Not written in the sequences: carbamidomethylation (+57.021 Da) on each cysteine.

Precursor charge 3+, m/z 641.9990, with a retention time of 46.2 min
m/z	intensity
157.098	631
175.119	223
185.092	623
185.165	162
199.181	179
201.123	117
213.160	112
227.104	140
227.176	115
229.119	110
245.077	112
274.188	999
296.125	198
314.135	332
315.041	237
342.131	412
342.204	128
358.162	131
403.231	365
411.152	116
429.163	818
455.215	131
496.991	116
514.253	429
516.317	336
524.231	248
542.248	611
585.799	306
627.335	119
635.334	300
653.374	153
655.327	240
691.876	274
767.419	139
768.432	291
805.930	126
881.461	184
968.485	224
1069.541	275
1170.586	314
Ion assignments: a2 157.10; y1 175.12; b2 185.09; internal-IV-CO 185.17; internal-II-CO 199.18; internal-VT 201.12; internal-IV 213.16; internal-PE 227.10; internal-II 227.18; internal-DI 229.12; internal-ED 245.08; y2 274.19; b3-H2O 296.13; b3 314.14; internal-PED 342.13; internal-DII 342.20; internal-EDI 358.16; y3 403.23; b4-H2O 411.15; b4 429.16; internal-PEDI 455.22; a5 514.25; y4 516.32; b5-H2O 524.23; b5 542.25; y10^2+ 585.80; a6 627.34; y11^2+ 635.33; y5 653.37; b6 655.33; y12^2+ 691.88; y6 767.42; y14^2+ 805.93; y7 881.46; y8 968.49; y9 1069.54; y10 1170.59
Assignment: SPEDIIVTTSNNHIEVR
Assignment confidence: 0.99
Other contenders: n/a
Modifications: none; Chemical formula: C81H134N24O30; Calculated monoisotopic mass: 1922.9698 Da; Cleavages seen: 15 of 16; Precursor neutral mass: 1922.975 Da; Order taken from the database: S1-P2

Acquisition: Source species: Homo sapiens. Fragmentation used: HCD.